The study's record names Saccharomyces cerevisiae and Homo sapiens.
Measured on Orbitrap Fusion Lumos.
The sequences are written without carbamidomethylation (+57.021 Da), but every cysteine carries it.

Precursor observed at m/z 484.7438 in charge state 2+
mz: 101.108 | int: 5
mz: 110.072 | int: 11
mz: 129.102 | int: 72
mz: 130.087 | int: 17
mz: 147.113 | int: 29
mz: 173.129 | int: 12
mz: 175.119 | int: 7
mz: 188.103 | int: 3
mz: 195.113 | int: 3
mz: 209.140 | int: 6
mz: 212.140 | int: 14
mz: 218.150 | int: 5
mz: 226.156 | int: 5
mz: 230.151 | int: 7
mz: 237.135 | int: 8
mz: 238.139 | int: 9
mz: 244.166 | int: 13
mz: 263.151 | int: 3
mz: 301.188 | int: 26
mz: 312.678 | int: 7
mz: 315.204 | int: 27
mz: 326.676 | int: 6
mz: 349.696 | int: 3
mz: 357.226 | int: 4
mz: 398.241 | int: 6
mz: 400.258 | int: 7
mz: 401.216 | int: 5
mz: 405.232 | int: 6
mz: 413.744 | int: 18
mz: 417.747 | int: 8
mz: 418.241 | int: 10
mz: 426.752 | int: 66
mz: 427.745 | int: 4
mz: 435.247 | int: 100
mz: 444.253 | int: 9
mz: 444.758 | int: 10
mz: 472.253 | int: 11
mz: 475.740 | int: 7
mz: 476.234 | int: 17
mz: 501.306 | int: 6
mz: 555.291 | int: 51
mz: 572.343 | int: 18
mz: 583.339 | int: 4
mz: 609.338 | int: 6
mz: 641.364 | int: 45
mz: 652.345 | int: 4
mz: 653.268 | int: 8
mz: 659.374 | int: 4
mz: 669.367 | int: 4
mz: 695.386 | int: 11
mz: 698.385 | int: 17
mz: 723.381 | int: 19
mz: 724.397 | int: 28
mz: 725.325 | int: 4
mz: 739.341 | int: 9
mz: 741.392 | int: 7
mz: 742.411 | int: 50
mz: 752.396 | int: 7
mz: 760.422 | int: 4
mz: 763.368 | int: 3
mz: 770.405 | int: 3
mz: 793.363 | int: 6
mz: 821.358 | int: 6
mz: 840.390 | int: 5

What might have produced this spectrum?
KTS[Phospho]ATVGPK, 98%

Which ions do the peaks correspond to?
129.102 y1-H2O+ | 742.411 y8-H3PO4+ | 641.364 y7-H3PO4+ | 147.113 y1+ | 724.397 b8-H3PO4+ | 301.188 y3+ | 572.343 y6+ | 130.087 y1-NH3+ | 476.234 precursor-NH3++ | 212.140 b2-H2O+ | 244.166 y2+ | 739.341 y7+ | 475.740 precursor-H2O++ | 400.258 y4+ | 230.151 b2+ | 501.306 y5+ | 226.156 y2-H2O+ | 101.108 a1+ | 840.390 y8+ | 725.325 b7+

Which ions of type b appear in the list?
b2 and b7.

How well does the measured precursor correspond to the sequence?
Taking 484.7443 as the calculated m/z, the error equals -0.9 ppm.

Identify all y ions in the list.
y1, y2, y3, y4, y5, y6, y7 and y8.